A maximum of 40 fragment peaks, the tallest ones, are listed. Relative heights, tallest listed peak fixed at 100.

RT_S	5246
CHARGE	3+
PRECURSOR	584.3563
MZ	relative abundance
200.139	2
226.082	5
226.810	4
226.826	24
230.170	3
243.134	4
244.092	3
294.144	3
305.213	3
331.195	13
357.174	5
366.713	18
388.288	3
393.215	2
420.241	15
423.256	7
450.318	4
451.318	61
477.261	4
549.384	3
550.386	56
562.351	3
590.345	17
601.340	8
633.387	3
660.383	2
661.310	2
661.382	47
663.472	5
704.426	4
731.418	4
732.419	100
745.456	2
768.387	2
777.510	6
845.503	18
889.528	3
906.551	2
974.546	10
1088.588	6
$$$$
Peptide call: [TMTpro]-N[Deamidated]GLAAIENLVK[TMTpro]
Probability correct: 99%
Modifications: a TMTpro tag on the N-terminus, deamidation on N1 and a TMTpro tag on K11
Elemental formula: C66[13C]14H137N15[15N]4O23
Calculated monoisotopic mass: 1750.0486 Da
Explained intensity: 78%
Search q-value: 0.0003
Precursor neutral mass: 1750.047 Da
Order taken from the database: none
Marked peaks: int EN-H2O = 226.082; int IE = 243.134; int EN = 244.092; cleaved tag = 305.213; int IEN = 357.174; b1 = 420.241; y1 = 451.318; b2 = 477.261; y2 = 550.386; a3 = 562.351; b3 = 590.345; a4 = 633.387; b4 = 661.382; y3 = 663.472; a5 = 704.426; b5 = 732.419; y4 = 777.510; b6 = 845.503; y5-NH3 = 889.528; y5 = 906.551; b7 = 974.546; b8 = 1088.588

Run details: Digestion enzyme: trypsin. Analysis was carried out on Orbitrap Fusion Lumos.